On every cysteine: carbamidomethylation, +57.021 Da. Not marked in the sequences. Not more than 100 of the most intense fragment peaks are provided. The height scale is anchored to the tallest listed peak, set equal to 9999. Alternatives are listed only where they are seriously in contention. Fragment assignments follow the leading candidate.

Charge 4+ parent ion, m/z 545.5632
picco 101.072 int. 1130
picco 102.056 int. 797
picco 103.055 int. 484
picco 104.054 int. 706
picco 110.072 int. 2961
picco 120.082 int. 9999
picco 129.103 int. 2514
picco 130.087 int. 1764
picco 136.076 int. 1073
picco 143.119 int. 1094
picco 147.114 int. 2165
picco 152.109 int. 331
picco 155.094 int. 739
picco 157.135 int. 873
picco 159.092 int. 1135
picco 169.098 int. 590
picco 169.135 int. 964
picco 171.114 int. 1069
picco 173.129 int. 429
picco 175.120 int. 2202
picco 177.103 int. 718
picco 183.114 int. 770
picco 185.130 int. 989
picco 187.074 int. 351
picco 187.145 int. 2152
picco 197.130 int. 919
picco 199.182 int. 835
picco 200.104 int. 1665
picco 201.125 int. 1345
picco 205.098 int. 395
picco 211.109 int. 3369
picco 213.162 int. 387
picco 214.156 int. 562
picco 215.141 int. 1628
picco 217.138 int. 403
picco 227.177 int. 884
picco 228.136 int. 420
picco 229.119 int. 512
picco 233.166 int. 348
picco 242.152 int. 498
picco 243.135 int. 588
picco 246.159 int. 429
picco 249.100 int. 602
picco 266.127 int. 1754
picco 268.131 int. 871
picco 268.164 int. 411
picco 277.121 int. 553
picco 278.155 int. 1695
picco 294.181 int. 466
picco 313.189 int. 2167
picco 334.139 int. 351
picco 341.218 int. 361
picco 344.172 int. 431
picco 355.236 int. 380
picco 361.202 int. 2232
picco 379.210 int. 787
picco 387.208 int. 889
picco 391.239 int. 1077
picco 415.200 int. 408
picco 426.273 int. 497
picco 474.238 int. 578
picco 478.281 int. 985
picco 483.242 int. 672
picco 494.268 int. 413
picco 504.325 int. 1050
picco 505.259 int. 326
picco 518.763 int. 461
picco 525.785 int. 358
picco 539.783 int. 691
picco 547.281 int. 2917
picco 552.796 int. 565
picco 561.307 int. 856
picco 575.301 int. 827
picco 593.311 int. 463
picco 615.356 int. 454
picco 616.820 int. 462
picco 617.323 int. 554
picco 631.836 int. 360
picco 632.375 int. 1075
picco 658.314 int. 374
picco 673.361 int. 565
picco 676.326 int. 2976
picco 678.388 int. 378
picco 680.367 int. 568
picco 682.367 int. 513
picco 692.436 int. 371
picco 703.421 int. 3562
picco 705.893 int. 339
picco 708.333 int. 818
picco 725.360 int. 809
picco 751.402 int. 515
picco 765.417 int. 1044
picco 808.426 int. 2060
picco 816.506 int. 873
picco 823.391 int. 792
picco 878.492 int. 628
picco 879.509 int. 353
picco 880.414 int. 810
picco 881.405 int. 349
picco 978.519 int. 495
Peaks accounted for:
y1 +K 147.114
y2 +M 278.155
y3 +L 391.239
y4 +L 504.325
y5 +Q 632.375
y6 +A 703.421
y7 +I 816.506
b2 +HQ 266.127
b3 +L 379.210
b4 +V 478.281
b5 +D 593.311
b6 +D 708.333
b8²⁺ +KE 483.242
b9²⁺ +I 539.783
b10²⁺ +A 575.301
b11²⁺ +L 631.836
b12²⁺ +T 682.367
b18³⁺ 678.388
y1-H2O 129.103
y1-NH3 130.087
y5-NH3 615.356
b2-NH3 249.100
b3-H2O 361.202
b8-H2O²⁺ 474.238
b12-H2O²⁺ 673.361
b14-H2O²⁺ 765.417
internal IAQ 313.189
internal QLV 341.218
internal QLL 355.236
internal IAQL 426.273
immonium Q 101.072
immonium E 102.056
immonium M 104.054
immonium H 110.072
Peptide candidates: {"HQLVDDKEIALTIAQLLMK": "99%"}
Backbone bonds with an ion: 16 of 18
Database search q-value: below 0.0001
Source protein: Translation initiation factor eIF2B subunit beta (GCD7, A0A1D8PH13)
Taxon: Candida albicans

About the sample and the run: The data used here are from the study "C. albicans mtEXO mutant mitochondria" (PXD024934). Taxon: Candida albicans. Conditions of this sample: material: isolated mitochondria; extract: FASP trypsin digest. Proteins were subjected to digestion with trypsin. Mass spectrometer: LTQ Orbitrap Elite. Fragmentation method: HCD.